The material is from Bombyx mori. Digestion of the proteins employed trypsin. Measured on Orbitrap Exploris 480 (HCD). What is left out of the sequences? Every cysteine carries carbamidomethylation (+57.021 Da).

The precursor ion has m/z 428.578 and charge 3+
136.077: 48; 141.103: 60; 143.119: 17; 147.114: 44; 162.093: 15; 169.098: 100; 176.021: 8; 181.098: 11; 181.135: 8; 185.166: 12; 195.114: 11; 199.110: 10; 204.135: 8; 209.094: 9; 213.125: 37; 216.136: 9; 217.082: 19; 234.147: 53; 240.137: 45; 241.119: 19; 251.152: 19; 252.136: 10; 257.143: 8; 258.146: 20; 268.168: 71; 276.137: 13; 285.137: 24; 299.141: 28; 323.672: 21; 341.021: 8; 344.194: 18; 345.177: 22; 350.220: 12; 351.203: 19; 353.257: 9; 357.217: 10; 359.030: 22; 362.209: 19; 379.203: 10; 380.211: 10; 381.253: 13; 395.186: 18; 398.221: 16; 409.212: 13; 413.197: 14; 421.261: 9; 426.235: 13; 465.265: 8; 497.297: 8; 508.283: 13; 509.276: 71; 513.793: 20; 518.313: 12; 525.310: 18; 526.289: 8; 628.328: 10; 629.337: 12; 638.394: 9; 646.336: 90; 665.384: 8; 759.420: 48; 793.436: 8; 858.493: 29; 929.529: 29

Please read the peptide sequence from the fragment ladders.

Precursor m/z 428.578 at 3+ works out to 1282.712 Da neutral mass.

y ladder, starting at 19.018 for water plus a proton, read from the C-terminus:
y1 147.114: +128.096 = K
y2 234.147: +87.033 = S
y3 362.209: +128.062 = Q
y4 509.276: +147.067 = F
y5 646.336: +137.060 = H
y6 759.420: +113.084 = L/I
y7 858.493: +99.073 = V
y8 929.529: +71.036 = A
From the last y ion up to MH+: 354.19 = a gap, left open

b series, reading in from the N-terminus, initial value a proton (1.007):
b2 258.146: +257.139 = a mass that would fit E + K, or R + T
b4 426.235: +168.089 = a mass that would fit A + P
b5 525.310: +99.075 = V
b6 638.394: +113.084 = L/I

Joining the ladders at b 258.146 and y 929.529: 97.05 = P

From these steps alone: <gap 257.139>PAVLHFQSK. Mass does not tell L from I, so L stands for either.

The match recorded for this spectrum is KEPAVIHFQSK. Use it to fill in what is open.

257.139 Da is KE, whose residues add up to 257.138.
Peptide mass: 1282.703 Da (calculated).

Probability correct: 99%
Labelled peaks: 147.114 y1, 169.098 b3-H2O²⁺, 216.136 y2-H2O, 234.147 y2, 240.137 b2-H2O, 241.119 b2-NH3, 251.152 IH internal, 257.143 HF-CO internal, 258.146 b2, 268.168 PAV internal, 276.137 FQ internal, 285.137 HF internal, 323.672 y5²⁺, 344.194 y3-H2O, 345.177 y3-NH3, 350.220 VIH internal, 362.209 y3, 380.211 y6²⁺, 381.253 PAVI internal, 398.221 IHF internal, 409.212 b4-NH3, 413.197 HFQ internal, 421.261 AVIH internal, 426.235 b4, 465.265 y8²⁺, 508.283 b5-NH3, 509.276 y4, 513.793 y9²⁺, 518.313 PAVIH internal, 525.310 b5, 628.328 y5-H2O, 638.394 b6, 646.336 y5, 665.384 PAVIHF internal, 759.420 y6, 858.493 y7, 929.529 y8